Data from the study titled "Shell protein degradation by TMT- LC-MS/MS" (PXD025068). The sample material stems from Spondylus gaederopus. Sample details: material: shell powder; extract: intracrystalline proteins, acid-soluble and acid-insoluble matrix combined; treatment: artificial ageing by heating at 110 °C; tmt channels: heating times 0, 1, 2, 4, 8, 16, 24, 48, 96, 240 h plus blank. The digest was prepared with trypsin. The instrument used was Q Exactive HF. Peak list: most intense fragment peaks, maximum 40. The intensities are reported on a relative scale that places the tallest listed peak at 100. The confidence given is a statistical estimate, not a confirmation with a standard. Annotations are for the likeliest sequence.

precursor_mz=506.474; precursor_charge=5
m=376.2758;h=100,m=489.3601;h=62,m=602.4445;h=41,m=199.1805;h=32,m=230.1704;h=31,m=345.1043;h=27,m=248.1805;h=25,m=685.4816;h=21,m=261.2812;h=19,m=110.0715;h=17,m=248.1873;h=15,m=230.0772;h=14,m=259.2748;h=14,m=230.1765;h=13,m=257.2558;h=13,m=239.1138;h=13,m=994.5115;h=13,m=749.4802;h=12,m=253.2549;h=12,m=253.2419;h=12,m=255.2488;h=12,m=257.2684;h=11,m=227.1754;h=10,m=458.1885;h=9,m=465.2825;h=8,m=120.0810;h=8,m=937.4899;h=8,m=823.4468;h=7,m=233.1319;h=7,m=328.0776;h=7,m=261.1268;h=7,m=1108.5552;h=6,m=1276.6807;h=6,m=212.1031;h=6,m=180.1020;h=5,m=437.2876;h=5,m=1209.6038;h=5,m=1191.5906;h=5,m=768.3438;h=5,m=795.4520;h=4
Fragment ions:
* 376.2758 = y1
* 489.3601 = y2
* 602.4445 = y3
* 749.4802 = y4
* 227.1754 = b2
* 465.2825 = b4
* 823.4468 = b7
* 937.4899 = b8
* 994.5115 = b9
* 1108.5552 = b10
* 1209.6038 = b11
* 685.4816 = y4-CH4SO
* 1191.5906 = b11-H2O
* 199.1805 = a2
* 437.2876 = a4
* 795.4520 = a7
* 212.1031 = internal PN
* 230.0772 = internal DN
* 233.1319 = internal IM[Oxidation]-CO
* 239.1138 = internal TH
* 261.1268 = internal IM[Oxidation]
* 345.1043 = internal DND
* 458.1885 = internal LDND
* 110.0715 = Imm-H
* 120.0810 = Imm-F
* 230.1704 = whole tag
What it could be:
- IITHPNFNGNTLDNDIM[Oxidation]LIK[TMT6plex] [0.99]
Chemical formula: C109[13C]4H183N28[15N]O34S
Explained intensity: 74%
Bonds covered: 11 of 19
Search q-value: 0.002
From protein: Trypsin (P00761)
Position in protein: 78-97
Measured neutral mass: 2527.334 Da
Order not shown by the fragments: T3-H4, P5-F7, L12-I16